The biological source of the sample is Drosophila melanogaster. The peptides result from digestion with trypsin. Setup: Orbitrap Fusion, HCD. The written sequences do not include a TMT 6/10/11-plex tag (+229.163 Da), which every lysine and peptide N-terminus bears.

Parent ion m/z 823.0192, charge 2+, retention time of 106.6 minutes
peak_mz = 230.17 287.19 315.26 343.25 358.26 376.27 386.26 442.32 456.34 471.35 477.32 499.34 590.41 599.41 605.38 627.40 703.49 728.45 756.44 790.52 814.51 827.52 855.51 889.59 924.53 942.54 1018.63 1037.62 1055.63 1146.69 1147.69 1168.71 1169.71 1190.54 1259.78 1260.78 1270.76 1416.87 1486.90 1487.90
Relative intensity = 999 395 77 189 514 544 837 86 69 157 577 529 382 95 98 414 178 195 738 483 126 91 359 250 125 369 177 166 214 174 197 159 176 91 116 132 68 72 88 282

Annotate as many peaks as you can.
376.27 y(1)+; 477.32 y(2)+; 590.41 y(3)+; 703.49 y(4)+; 790.52 y(5)+; 889.59 y(6)+; 1018.63 y(7)+; 1146.69 y(8)+; 1259.78 y(9)+; 287.19 b(1)+; 386.26 b(2)+; 499.34 b(3)+; 627.40 b(4)+; 756.44 b(5)+; 855.51 b(6)+; 942.54 b(7)+; 1055.63 b(8)+; 1168.71 b(9)+; 924.53 b(7)-H2O+; 1037.62 b(8)-H2O+; 358.26 a(2)+; 471.35 a(3)+; 599.41 a(4)+; 728.45 a(5)+; 827.52 a(6)+; 814.51 precursor-NH3++; 230.17 tag ion; 1147.69 y(8)+ isotope; 1169.71 b(9)+ isotope; 1260.78 y(9)+ isotope

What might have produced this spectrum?
GVIQEVSLLTK, 0.99

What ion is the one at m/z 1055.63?
The peak at m/z 1055.63 belongs to b(8)+, i.e. the first 8 residues (GVIQEVSL), charge 1+.